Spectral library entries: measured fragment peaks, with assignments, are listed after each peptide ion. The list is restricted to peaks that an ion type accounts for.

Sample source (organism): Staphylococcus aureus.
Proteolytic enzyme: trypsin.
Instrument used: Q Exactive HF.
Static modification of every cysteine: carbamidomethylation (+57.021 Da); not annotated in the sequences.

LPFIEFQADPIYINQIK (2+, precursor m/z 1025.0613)
147.1131 216 y1
183.1495 612 a2
211.1443 794 b2
215.1397 84 int. IE-28
217.1339 535 int. PF-28
228.1344 165 int. IN
233.1651 174 int. FI-28
243.1090 289 int. NQ
243.1342 180 int. IE
245.1288 939 int. PF
249.1601 130 int. IY-28
260.1976 169 y2
261.1595 156 int. FI
276.1350 190 int. FQ
277.1548 121 int. IY
315.1303 89 int. QAD
326.1715 254 int. DPI
330.2186 89 a3
356.1931 236 int. INQ
358.2130 999 b3
370.2453 93 y3-18
371.2287 138 y3-17
374.2084 260 int. PIY
388.2554 122 y3
390.2033 105 int. FIE
443.3016 283 a4
471.2962 202 b4
485.2743 168 y4-17
487.2554 478 int. PFIE
487.2919 113 int. PIYI
502.2986 483 y4
519.2551 140 int. YINQ
572.3457 94 a5
600.3402 180 b5
615.3821 230 y5
634.3277 163 int. PFIEF
729.3969 156 b6-18
761.4222 87 y6-17
778.4454 332 y6
875.4661 133 b7
971.5580 99 y8-17
988.5837 812 y8
1061.5348 260 b9
1103.6036 157 y9
1174.6410 106 y10
1285.6797 86 y11-17
1449.7687 136 y12
Probability correct: 0.99

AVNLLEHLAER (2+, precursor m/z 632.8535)
102.0554 198 immonium E
110.0717 405 immonium H
143.1180 939 a2
171.1129 647 b2
175.1191 807 y1
285.1557 999 b3
341.2185 153 int. NLL
375.1986 229 y3
380.1928 184 int. LEH
398.2400 152 b4
488.2825 259 y4
625.3416 637 y5
754.3843 669 y6
867.4683 607 y7
980.5519 162 y8
1094.5955 236 y9
Probability correct: 0.99